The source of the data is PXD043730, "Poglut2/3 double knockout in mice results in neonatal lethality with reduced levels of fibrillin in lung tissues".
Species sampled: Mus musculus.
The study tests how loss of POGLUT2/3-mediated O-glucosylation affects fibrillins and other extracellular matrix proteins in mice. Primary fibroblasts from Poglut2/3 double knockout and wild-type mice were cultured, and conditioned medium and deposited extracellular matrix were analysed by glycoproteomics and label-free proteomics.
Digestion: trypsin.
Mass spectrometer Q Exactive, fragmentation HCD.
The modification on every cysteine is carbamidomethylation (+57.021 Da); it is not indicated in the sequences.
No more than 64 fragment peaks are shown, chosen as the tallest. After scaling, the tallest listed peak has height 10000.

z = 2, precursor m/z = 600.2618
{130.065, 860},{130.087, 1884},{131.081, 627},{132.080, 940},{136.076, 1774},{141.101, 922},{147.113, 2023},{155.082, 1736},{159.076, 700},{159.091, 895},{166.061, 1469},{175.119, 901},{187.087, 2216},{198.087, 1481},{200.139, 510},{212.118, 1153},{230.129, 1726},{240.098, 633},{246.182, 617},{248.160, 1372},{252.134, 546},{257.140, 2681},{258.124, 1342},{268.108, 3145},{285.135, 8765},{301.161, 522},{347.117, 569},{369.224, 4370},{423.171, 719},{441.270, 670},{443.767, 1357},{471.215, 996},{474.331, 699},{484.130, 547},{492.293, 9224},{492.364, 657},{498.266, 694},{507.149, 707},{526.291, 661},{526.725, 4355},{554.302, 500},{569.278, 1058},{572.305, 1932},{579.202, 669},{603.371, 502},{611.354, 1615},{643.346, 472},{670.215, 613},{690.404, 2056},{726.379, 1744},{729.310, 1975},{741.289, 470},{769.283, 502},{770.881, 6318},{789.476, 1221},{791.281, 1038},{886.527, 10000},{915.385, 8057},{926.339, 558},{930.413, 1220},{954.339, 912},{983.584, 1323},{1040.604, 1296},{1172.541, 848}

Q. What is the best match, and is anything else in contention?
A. FHWCCYVK
Match confidence: high, 99%

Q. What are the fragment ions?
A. 285.14 b2; 915.39 y6; 526.73 y7++; 257.14 a2; 147.11 y1; 729.31 y5; 130.09 y1-NH3; 136.08 immonium Y; 569.28 y4; 791.28 b5; 471.22 b3; 954.34 b6; 159.09 immonium W; 423.17 int(CYV); 507.15 int(WCC); 246.18 y2; 670.22 int(WCCY); 926.34 a6; 484.13 int(CCY)
Probable second peptide in the scan: AWSGRPASCVDLEPPR/3 at m/z 599.96, with 175.12 y1; 258.12 b2; 369.22 y3; 498.27 y4; 611.35 y5; 726.38 y6